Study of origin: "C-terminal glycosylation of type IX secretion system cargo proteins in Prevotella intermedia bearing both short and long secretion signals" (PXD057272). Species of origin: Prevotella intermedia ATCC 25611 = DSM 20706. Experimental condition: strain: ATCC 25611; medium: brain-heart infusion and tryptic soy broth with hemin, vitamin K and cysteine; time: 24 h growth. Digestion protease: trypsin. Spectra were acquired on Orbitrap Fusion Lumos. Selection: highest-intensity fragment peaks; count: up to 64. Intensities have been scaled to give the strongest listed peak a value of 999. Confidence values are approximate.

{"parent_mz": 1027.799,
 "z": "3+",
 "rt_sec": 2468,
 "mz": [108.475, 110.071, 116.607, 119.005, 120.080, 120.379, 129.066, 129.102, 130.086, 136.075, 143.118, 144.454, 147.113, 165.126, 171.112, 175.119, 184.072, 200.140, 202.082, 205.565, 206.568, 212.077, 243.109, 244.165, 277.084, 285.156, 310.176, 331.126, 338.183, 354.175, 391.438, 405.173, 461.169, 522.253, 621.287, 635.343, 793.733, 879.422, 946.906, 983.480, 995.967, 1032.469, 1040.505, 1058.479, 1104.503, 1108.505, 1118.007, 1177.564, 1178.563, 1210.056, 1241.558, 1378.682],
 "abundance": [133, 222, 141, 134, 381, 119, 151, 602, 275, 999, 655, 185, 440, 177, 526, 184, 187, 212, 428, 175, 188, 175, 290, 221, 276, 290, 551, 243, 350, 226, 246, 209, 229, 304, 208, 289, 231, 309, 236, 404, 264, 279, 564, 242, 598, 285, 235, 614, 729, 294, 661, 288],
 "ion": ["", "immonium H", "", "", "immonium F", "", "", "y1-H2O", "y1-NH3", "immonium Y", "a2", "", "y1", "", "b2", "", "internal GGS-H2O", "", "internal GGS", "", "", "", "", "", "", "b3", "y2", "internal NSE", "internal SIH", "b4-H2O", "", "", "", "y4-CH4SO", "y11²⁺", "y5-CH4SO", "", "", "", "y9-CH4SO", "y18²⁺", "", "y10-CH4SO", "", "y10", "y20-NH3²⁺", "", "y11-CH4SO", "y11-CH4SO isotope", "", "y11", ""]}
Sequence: GINSEYANQNAYDSISIHGGSGFIM[+15.9949]EYK (confidence 0.90)
Chemical formula: C134H197N35O47S
Intensity explained: 67%
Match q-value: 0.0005
Precursor neutral mass: 3080.375 Da
Residues the ladder does not order: G1-I2, S4-N10, A11-I17, G19-E26